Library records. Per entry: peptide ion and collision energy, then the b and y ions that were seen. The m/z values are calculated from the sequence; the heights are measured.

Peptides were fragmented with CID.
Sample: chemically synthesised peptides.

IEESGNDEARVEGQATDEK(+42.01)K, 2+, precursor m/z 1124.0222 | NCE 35
317.218 7 y(2)
372.177 2 b(3)
446.261 27 y(3)
459.209 3 b(4)
516.230 2 b(5)
561.288 16 y(4)
630.273 4 b(6)
651.836 4 y(11)^2
662.336 19 y(5)
687.355 2 y(12)^2
733.373 20 y(6)
745.300 10 b(7)
751.876 15 y(13)^2
793.358 3 b(15)^2
809.389 2 y(14)^2
861.431 3 y(7)
866.411 9 y(15)^2
874.342 2 b(8)
894.922 20 y(16)^2
901.395 5 b(17)^2
918.453 66 y(8)
938.438 66 y(17)^2
945.380 1 b(9)
965.917 7 b(18)^2
1002.959 56 y(18)^2
1047.495 28 y(9)
1050.969 14 b(19)^2
1067.480 10 y(19)^2
1101.481 25 b(10)
1146.564 13 y(10)
1200.549 30 b(11)
1302.665 24 y(11)
1329.592 100 b(12)
1373.702 28 y(12)
1386.613 15 b(13)
1502.745 57 y(13)
1514.672 39 b(14)
1585.709 34 b(15)
1686.757 21 b(16)
1731.814 2 y(15)
1788.836 1 y(16)
1801.783 94 b(17)
1930.826 48 b(18)

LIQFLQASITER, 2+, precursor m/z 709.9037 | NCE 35
227.175 5 b(2)
304.162 14 y(2)
355.234 24 b(3)
405.209 86 y(3)
459.256 3 y(8)^2
502.302 29 b(4)
518.293 36 y(4)
596.820 78 y(10)^2
605.325 100 y(5)
615.386 65 b(5)
653.362 7 y(11)^2
676.362 87 y(6)
743.445 36 b(6)
804.421 92 y(7)
814.482 73 b(7)
901.514 23 b(8)
917.505 43 y(8)
1014.598 23 b(9)
1064.573 62 y(9)
1115.646 13 b(10)
1192.632 22 y(10)
1244.688 4 b(11)

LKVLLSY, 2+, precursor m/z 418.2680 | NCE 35
182.081 52 y(1)
242.186 67 b(2)
269.113 100 y(2)
327.731 5 b(6)^2
341.255 12 b(3)
361.726 3 y(6)^2
382.197 87 y(3)
454.339 86 b(4)
495.281 10 y(4)
567.423 81 b(5)
594.350 88 y(5)
654.455 77 b(6)
722.445 12 y(6)

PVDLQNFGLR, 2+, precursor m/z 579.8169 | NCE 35
175.119 3 y(1)
197.128 12 b(2)
288.203 3 y(2)
312.155 35 b(3)
345.224 16 y(3)
424.243 1 y(7)^2
425.239 14 b(4)
492.293 16 y(4)
531.291 3 y(9)^2
553.298 13 b(5)
606.336 36 y(5)
667.341 4 b(6)
734.394 48 y(6)
814.409 4 b(7)
847.478 24 y(7)
962.505 100 y(8)
984.515 3 b(9)
1061.574 10 y(9)

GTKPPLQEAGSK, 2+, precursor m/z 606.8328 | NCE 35
287.171 3 b(3)
362.203 3 y(4)
384.224 2 b(4)
463.751 19 y(9)^2
527.798 14 y(10)^2
829.441 8 y(8)
851.462 2 b(8)
926.494 100 y(9)

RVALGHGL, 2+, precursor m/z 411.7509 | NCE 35
132.102 1 y(1)
189.123 8 y(2)
317.693 100 b(6)^2
326.182 8 y(3)
327.214 5 b(3)
346.204 98 b(7)^2
383.204 6 y(4)
440.298 12 b(4)
496.288 3 y(5)
497.319 61 b(5)
567.325 2 y(6)
634.378 20 b(6)
666.393 2 y(7)
691.400 2 b(7)

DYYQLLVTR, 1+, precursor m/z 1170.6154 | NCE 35
442.161 4 b(3)
488.319 1 y(4)
570.219 4 b(4)
601.403 3 y(5)
683.304 14 b(5)
729.462 2 y(6)
796.388 9 b(6)
892.525 100 y(7)
895.456 2 b(7)
996.504 2 b(8)
1055.588 60 y(8)

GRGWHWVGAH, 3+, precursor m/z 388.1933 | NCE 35
156.077 28 y(1)
227.114 5 y(2)
284.135 100 y(3)
285.145 10 y(5)^2
297.648 32 b(5)^2
353.675 7 y(6)^2
383.204 2 y(4)
390.688 5 b(6)^2
440.222 14 b(7)^2
457.231 3 b(4)
468.733 27 b(8)^2
475.225 4 y(8)^2
504.252 23 b(9)^2
569.283 30 y(5)
594.290 33 b(5)